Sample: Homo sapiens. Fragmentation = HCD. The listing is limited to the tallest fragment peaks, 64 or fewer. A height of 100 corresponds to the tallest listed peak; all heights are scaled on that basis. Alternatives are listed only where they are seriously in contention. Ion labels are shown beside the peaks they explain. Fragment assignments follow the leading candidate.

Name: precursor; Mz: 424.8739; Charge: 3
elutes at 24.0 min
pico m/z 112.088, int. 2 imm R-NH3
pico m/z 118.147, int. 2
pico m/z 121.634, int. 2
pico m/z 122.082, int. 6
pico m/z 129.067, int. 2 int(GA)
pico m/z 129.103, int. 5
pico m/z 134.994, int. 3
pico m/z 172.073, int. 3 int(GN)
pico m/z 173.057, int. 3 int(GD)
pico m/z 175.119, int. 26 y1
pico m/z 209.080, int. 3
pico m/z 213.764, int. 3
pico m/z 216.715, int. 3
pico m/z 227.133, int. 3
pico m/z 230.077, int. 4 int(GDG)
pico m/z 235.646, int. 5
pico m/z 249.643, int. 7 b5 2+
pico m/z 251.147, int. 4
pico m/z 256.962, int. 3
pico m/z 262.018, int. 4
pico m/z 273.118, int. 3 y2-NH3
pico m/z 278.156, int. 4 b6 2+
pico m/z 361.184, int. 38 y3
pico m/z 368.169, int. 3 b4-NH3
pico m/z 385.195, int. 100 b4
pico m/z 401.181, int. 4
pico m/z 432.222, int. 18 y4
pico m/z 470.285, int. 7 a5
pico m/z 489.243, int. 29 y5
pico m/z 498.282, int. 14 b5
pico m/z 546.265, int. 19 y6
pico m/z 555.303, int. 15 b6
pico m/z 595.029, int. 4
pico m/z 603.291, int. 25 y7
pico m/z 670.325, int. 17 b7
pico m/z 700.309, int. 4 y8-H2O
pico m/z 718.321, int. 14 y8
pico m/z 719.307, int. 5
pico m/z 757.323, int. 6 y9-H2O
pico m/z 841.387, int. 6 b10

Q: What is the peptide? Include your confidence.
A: RGGNIGDGGGAADR, confident

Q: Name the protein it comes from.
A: Transitional endoplasmic reticulum ATPase (VCP, P55072), residues 586 to 599.

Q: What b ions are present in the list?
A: b4, b5, b6, b7 and b10.

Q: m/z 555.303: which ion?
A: You are looking at b6 at m/z 555.303, which corresponds to the first 6 residues (RGGNIG), charge 1+.